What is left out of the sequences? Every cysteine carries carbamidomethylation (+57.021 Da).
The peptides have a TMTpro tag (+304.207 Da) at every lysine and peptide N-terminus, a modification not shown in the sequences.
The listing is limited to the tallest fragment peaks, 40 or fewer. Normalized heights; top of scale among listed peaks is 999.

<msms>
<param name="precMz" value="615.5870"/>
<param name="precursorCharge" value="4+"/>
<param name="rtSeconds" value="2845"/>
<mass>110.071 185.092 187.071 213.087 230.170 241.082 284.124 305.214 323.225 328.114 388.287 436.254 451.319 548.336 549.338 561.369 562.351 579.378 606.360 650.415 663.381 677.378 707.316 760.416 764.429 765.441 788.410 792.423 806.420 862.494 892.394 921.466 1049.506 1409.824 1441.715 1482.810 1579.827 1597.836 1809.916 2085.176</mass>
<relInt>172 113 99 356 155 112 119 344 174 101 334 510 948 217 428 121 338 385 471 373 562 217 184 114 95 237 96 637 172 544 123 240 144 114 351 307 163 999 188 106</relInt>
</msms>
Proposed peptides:
1. MLGGEEEKDPDAQK 0.99
Modifications: only the fixed ones
Molecular formula: C87[13C]21H178N20[15N]6O35S
Calculated mass: 2458.3195 Da
Mass error: -0.3 ppm
Backbone bonds with an ion: 13 of 13
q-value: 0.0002
Neutral mass: 2458.319 Da
Order not shown by the fragments: none
Fragment assignments:
185.092 int(DP-28)
187.071 int(GE)
213.087 int(DP)
284.124 int(PDA)
305.214 tag ion
328.114 int(DPD)
436.254 b1
451.319 y1
548.336 int(KD)
549.338 b2
561.369 y2-18
562.351 y2-17
579.378 y2
606.360 b3
650.415 y3
663.381 b4
677.378 int(EKD)
760.416 int(KDPD)
764.429 a5
765.441 y4
792.423 b5
806.420 int(EEKD)
862.494 y5
921.466 b6
1409.824 y7
1482.810 b8
1579.827 b9-18
1597.836 b9
1809.916 b11

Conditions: Organism: Rattus norvegicus. The sample: material: hippocampus; time: young adult (8 weeks old at start); tmt mix: ethanol gavage and water gavage rats; fraction: 24. The peptides come from proteins digested with trypsin. Note that the instrument was Q Exactive HF.